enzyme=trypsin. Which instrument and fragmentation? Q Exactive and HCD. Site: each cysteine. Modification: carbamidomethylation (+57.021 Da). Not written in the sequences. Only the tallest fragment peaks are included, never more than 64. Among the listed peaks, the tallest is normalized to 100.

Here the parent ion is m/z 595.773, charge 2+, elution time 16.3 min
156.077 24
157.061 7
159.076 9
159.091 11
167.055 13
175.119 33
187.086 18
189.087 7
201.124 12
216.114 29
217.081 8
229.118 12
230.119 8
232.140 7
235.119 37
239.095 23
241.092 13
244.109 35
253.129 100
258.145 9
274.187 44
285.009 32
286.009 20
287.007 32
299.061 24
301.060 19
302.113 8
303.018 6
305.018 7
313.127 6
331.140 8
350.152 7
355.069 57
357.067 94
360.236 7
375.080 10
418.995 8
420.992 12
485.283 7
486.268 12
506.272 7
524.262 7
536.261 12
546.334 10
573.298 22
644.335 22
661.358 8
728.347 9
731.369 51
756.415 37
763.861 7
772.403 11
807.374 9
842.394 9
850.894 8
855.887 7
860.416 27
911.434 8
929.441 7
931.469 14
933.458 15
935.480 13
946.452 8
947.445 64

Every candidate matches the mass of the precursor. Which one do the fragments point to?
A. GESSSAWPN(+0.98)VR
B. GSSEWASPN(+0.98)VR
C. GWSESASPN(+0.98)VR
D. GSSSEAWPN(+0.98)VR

Choice C (GWSESASPN(+0.98)VR). Match counts for b and y ions: 3 for A, 5 for B, 10 for C and 3 for D.

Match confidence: near certain
Identified fragments: y1 175.119, y2 274.187, y4 486.268, y5 573.298, y6 644.335, y7 731.369, y8 860.416, y9 947.445, b2 244.109, b3 331.140, y8-H2O 842.394, y9-H2O 929.441, b3-H2O 313.127, a2 216.114, immonium W 159.091